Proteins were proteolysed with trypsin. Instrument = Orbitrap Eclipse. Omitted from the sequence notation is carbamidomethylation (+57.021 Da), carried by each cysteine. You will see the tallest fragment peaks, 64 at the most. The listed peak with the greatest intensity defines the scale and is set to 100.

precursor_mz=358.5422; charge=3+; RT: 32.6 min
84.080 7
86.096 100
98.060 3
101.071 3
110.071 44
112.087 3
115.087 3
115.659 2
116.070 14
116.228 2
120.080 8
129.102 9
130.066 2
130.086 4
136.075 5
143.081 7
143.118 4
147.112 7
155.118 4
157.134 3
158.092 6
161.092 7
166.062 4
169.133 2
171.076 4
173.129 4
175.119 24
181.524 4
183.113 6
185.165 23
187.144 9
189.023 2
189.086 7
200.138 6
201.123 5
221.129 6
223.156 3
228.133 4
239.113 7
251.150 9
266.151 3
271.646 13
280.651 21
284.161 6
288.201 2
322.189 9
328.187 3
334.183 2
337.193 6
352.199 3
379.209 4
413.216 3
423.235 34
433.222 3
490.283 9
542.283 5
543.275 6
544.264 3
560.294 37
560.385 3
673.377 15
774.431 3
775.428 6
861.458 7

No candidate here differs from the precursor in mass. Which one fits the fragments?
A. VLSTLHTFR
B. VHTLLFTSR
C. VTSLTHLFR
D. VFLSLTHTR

Which one? A, VLSTLHTFR. The counts of b and y ions that match are 9 for A, 1 for B, 5 for C and 1 for D.

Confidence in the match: secure
Ion assignments: y1 (175.119), y2 (322.189), y3 (423.235), y4 (560.294), y4^2 (280.651), y5 (673.377), y5^2 (337.193), y6 (774.431), y7 (861.458), y1-17 (158.092), y4-18 (542.283), y4-18^2 (271.646), y5-18^2 (328.187), a2 (185.165), int. ST-28 (161.092), int. ST-18 (171.076), int. LS-28 (173.129), int. LS-18 (183.113), int. ST (189.086), int. LS (201.123), int. LH-28 (223.156), int. HT (239.113), int. LH (251.150), int. TLH (352.199), imm. L/I (86.096), imm. H (110.071), imm. R-17 (112.087), imm. F (120.080)